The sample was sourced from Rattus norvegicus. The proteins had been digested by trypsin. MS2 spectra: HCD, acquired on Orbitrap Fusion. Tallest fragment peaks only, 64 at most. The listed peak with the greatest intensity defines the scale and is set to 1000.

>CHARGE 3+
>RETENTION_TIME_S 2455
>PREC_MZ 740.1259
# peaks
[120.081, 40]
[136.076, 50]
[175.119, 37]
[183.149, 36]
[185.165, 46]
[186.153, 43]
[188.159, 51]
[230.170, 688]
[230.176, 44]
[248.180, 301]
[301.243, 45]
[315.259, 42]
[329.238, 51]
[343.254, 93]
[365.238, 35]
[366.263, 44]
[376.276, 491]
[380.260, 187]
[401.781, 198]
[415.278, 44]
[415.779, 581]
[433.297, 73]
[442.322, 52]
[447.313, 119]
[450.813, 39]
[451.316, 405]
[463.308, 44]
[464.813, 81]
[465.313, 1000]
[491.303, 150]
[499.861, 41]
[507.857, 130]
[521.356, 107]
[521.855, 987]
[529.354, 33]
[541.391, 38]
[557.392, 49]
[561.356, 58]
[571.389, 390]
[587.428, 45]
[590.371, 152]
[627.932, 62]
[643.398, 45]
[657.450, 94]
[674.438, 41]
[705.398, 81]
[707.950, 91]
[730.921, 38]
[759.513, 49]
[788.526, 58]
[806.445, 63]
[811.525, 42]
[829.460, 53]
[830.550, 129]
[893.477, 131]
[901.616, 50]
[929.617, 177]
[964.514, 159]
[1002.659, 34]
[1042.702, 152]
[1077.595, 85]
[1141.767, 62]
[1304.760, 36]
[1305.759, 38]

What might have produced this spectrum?
[+229.1629]-K[+229.1629]ATAVLVIASTDVDK[+229.1629], high

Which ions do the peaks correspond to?
- tag ion, 230.170
- y(1), 376.276
- b(3) 2+, 380.260
- b(4) 2+, 415.779
- b(5) 2+, 465.313
- y(2), 491.303
- b(6) 2+, 521.855
- b(7) 2+, 571.389
- b(1), 587.428
- y(3), 590.371
- b(8) 2+, 627.932
- y(4), 705.398
- b(3), 759.513
- y(5), 806.445
- b(4), 830.550
- y(6), 893.477
- b(5), 929.617
- y(7), 964.514
- b(6), 1042.702
- y(8), 1077.595
- b(7), 1141.767

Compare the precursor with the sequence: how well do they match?
Error +0.3 ppm vs. calculated m/z 740.1257.

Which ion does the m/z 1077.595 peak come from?
At m/z 1077.595: y(8), corresponding to the last 8 residues (IASTDVDK), charge 1+.